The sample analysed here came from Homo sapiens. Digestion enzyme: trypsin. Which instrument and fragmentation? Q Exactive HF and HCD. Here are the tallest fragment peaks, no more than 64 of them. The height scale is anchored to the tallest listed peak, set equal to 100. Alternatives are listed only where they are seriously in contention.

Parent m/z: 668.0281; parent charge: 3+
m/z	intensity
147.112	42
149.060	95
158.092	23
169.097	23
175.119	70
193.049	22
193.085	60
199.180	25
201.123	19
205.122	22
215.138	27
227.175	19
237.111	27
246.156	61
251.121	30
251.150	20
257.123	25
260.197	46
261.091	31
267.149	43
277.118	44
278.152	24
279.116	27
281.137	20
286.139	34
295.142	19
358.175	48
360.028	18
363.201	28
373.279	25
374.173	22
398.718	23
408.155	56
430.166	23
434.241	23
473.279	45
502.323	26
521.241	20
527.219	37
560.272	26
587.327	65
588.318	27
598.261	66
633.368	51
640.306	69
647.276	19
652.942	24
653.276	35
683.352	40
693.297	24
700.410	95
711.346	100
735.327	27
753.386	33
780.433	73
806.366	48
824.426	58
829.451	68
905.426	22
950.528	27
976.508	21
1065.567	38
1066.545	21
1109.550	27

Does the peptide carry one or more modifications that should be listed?
No, none to report.

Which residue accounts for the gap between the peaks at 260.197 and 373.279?
gap=113.082; residue=leucine or isoleucine (L/I); residue mass=113.084

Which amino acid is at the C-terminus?
Lysine, written K.

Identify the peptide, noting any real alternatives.
APYEHLIIDGLFMEILK (secure, 99%)

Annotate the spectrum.
y1 147.112
b2 169.097
y2 260.197
internal IDG 286.139
y3 373.279
internal MEI 374.173
internal FME 408.155
y4 502.323
internal LFME 521.241
b5 598.261
y5 633.368
internal PYEHL 640.306
a6 683.352
b6 711.346
y6 780.433
b7 824.426
y8 950.528
y9 1065.567
b10 1109.550

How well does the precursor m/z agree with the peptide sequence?
Taking 668.0288 as the calculated m/z, the error equals -1.0 ppm.

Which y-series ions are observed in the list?
y1, y2, y3, y4, y5, y6, y8 and y9.